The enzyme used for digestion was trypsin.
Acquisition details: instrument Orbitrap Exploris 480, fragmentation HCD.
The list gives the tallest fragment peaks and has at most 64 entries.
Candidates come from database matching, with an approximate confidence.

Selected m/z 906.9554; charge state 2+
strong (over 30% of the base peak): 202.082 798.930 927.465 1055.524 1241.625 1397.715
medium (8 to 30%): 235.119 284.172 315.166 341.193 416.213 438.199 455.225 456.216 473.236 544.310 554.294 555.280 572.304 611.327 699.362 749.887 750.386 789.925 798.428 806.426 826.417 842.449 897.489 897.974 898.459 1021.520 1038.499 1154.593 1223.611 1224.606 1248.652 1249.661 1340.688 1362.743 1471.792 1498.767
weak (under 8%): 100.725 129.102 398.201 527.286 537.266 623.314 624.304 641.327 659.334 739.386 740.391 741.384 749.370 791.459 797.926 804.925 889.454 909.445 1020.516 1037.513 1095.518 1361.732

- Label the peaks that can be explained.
  284.172 y2 | 611.327 y5 | 739.386 y6 | 826.417 y7 | 927.465 y8 | 1055.524 y9 | 1154.593 y10 | 1241.625 y11 | 1340.688 y12 | 1397.715 y13 | 699.362 y13++ | 1498.767 y14 | 749.887 y14++ | 806.426 y15++ | 202.082 b2 | 315.166 b3 | 416.213 b4 | 473.236 b5 | 572.304 b6 | 659.334 b7 | 129.102 y1-H2O | 1037.513 y9-H2O | 1038.499 y9-NH3 | 1223.611 y11-H2O | 1224.606 y11-NH3 | 398.201 b4-H2O | 455.225 b5-H2O | 554.294 b6-H2O | 555.280 b6-NH3 | 641.327 b7-H2O | 740.391 b8-H2O | 741.384 b8-NH3 | 544.310 a6 | 898.459 prec-NH3++ | 750.386 y14++ M+1

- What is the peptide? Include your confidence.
  * SNLTGVSVQTSQNNVHK [90%]

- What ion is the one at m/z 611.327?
  The m/z 611.327 peak is y5, meaning the last 5 residues (NNVHK), charge 1+.

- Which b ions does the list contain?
  b2, b3, b4, b5, b6 and b7.

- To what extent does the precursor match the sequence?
  Theoretical m/z = 906.9636, thus error = -9.0 ppm.